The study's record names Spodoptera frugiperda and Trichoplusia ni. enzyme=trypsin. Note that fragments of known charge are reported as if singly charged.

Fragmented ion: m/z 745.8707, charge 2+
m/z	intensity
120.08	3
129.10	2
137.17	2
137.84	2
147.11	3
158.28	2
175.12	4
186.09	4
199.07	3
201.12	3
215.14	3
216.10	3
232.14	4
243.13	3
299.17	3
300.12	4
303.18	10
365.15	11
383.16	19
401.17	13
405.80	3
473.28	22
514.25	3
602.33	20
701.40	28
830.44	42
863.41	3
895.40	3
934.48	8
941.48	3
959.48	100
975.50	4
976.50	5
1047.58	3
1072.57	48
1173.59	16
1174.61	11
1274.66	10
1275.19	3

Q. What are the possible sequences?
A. ESTTLEEVEGLAGR
Assignment confidence: near certain, 99%

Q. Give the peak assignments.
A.
175.12: y1
199.07: b2-H2O
215.14: internal-TL
232.14: y2
243.13: internal-LE
299.17: internal-GLAG
300.12: b3-H2O
303.18: y3
401.17: b4-H2O
473.28: y5
514.25: b5-H2O
602.33: y6
701.40: y7
830.44: y8
941.48: y9-H2O
959.48: y9
1072.57: y10
1274.66: y12